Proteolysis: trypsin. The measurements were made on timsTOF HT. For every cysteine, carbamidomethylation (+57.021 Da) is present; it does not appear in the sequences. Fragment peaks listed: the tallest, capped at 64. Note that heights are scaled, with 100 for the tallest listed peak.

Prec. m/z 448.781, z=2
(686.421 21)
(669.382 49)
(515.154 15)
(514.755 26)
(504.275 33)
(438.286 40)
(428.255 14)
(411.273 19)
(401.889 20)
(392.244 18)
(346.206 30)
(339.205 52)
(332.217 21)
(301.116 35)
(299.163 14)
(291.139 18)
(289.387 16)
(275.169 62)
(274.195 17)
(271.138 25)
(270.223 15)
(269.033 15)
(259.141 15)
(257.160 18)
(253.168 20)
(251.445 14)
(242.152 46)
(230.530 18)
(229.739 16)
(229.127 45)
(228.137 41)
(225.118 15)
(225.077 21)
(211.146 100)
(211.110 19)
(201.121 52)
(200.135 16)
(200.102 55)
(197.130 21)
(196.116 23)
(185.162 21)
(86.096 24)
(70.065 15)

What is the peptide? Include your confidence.
LPLQVAQK, probability 90%

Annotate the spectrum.
70.07 = imm. P, 86.10 = imm. L/I, 211.15 = b2, 257.16 = y2-H2O, 275.17 = y2, 339.21 = int(PLQ), 346.21 = y3, 392.24 = y7++, 428.26 = y4-NH3, 669.38 = y6-NH3, 686.42 = y6